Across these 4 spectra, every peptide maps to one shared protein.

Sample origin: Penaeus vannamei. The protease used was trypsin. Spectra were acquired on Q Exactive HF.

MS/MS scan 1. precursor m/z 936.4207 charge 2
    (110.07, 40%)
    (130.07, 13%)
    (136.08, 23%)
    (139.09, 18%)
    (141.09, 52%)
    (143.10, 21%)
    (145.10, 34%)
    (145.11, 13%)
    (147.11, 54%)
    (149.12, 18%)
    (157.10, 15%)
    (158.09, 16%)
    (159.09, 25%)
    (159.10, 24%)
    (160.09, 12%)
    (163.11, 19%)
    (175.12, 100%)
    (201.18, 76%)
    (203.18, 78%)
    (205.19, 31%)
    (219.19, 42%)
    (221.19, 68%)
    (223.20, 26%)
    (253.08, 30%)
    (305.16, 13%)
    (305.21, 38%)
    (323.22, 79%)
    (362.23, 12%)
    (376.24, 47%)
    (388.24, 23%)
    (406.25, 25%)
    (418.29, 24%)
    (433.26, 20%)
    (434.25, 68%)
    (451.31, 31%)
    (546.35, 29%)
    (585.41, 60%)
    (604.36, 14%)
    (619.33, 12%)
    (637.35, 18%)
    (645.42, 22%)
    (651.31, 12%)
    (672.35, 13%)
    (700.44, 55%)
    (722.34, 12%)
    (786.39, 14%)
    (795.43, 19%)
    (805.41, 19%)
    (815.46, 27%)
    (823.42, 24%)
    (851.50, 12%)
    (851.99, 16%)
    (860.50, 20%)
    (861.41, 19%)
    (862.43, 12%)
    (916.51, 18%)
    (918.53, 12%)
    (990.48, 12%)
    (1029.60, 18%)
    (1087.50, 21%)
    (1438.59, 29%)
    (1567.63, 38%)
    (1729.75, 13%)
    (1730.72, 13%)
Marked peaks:
mz,ion
175.12,y1 +R
861.41,y7
990.48,y8 +E
1438.59,y12
434.25,b1 +(itraq8)-E
651.31,b3 +GC(cam)
722.34,b4 +A
158.09,y1-NH3
305.16,y2-NH3
406.25,a1
Candidates, best first:
#1 (itraq8)-EGC(cam)AC(cam)ESFSAFFR - 99%

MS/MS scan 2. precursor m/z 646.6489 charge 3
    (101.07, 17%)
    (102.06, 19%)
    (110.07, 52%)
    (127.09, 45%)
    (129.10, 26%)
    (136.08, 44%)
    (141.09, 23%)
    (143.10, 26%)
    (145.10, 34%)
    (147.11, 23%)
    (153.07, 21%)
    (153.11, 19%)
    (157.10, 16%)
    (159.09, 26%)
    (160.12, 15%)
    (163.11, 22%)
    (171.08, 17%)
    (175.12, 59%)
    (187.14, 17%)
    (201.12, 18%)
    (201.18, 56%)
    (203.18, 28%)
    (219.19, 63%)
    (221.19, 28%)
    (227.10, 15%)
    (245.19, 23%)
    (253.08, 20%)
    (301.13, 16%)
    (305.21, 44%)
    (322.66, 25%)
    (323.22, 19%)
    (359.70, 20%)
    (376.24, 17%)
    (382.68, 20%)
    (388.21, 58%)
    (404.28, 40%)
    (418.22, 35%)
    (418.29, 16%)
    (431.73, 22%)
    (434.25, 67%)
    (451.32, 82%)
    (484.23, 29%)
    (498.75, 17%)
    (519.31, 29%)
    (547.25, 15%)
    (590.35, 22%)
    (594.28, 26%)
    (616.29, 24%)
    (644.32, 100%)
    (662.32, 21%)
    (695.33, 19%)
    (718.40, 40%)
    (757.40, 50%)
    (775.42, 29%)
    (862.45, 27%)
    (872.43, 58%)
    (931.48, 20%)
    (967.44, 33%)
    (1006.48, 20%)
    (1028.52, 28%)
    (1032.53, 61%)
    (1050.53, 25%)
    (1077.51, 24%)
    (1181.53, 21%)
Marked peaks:
mz,ion
175.12,y1 +R
418.22,y3 +GW
644.32,y5 +PE
322.66,y5 2+
757.40,y6 +L
872.43,y7 +D
1028.52,y9 +GV
434.25,b1 +(itraq8)-E
594.28,b2 +C(cam)
695.33,b3 +T
967.44,b6 +SQG
1181.53,b8 +VD
101.07,immonium Q
102.06,immonium E
159.09,immonium W
Candidates, best first:
#1 (itraq8)-EC(cam)TSQGVDLPEGWR - 99%

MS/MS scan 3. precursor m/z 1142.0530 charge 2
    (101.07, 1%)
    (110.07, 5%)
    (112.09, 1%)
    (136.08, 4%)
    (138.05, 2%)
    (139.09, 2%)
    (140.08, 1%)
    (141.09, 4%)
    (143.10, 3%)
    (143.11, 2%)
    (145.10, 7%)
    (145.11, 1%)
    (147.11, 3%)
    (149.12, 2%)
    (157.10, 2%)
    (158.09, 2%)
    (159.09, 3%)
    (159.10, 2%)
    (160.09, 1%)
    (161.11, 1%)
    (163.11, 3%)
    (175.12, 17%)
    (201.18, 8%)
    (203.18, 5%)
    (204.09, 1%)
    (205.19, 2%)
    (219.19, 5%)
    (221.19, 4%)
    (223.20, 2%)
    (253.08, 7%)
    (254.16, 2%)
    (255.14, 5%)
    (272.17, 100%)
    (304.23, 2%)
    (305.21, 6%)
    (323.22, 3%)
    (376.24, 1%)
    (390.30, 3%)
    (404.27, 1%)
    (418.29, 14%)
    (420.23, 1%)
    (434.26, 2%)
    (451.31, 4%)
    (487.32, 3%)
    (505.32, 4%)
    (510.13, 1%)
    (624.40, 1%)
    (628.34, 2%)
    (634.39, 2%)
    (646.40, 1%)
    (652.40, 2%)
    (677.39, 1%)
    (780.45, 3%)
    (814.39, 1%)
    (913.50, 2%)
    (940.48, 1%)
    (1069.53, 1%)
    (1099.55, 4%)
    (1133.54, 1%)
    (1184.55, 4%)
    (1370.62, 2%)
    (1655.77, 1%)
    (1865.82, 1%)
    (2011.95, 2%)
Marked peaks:
mz,ion
175.12,y1 +R
272.17,y2 +P
628.34,y5 +IQD
913.50,y7 +WV
1099.55,y9 +GE
1865.82,y15
418.29,b1 +(itraq8)-L
505.32,b2 +S
652.40,b3 +F
780.45,b4 +Q
940.48,b5 +C(cam)
1069.53,b6 +E
1184.55,b7 +D
1370.62,b9 +GE
1655.77,b11 +WV
2011.95,b14 +IQD
158.09,y1-NH3
254.16,y2-H2O
255.14,y2-NH3
487.32,b2-H2O
634.39,b3-H2O
390.30,a1
624.40,a3
1133.54,p-NH3 2+
101.07,immonium Q
112.09,immonium R-NH3
159.09,immonium W
Candidates, best first:
#1 (itraq8)-LSFQC(cam)EDGEWVIQDPR - 99%

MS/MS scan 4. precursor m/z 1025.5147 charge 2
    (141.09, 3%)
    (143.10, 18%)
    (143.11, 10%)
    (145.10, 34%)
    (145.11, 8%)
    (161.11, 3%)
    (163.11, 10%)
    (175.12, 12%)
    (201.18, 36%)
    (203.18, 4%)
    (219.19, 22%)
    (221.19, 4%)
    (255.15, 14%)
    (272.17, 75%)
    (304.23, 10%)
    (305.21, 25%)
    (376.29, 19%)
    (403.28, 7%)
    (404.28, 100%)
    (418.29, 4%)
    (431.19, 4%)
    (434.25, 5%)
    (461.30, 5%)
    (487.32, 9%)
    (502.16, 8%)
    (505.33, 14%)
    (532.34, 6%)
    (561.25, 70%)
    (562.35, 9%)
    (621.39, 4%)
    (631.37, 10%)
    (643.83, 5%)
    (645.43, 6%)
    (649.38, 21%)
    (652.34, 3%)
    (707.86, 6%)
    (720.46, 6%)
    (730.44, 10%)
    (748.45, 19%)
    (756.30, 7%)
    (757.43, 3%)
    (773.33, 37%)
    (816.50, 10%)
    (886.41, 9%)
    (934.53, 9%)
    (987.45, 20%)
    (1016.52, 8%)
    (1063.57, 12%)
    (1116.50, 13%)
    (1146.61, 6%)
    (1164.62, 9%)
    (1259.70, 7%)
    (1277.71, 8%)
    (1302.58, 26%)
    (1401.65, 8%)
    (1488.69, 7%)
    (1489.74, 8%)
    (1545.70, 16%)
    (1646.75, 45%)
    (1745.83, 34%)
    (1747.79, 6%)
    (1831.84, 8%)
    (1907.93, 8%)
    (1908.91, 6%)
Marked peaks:
mz,ion
175.12,y1 +R
272.17,y2 +P
561.25,y4 +C(cam)E
773.33,y6 +PD
886.41,y7 +L
987.45,y8 +T
1116.50,y9 +E
1302.58,y10 +W
1401.65,y11 +V
1488.69,y12 +S
1545.70,y13 +G
1646.75,y14 +T
404.28,b1 +(itraq8)-V
505.33,b2 +T
562.35,b3 +G
649.38,b4 +S
748.45,b5 +V
934.53,b6 +W
1063.57,b7 +E
1164.62,b8 +T
1277.71,b9 +L
255.15,y2-NH3
756.30,y6-NH3
487.32,b2-H2O
631.37,b4-H2O
730.44,b5-H2O
1146.61,b8-H2O
1259.70,b9-H2O
376.29,a1
621.39,a4
720.46,a5
1016.52,p-H2O 2+
502.16,internal PDC(cam)E
305.21,cleaved tag
Candidates, best first:
#1 (itraq8)-VTGSVWETLPDC(cam)EPR - 99%

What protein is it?
Uncharacterized protein (C7M84_019121, A0A3R7NP48).

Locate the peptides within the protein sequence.
VTGSVWETLPDCEPR (448-462), LSFQCEDGEWVIQDPR (537-552), EGCACESFSAFFR (987-999), ECTSQGVDLPEGWR (1000-1013).

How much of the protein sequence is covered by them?
Covered residues: 58/1031 (6%).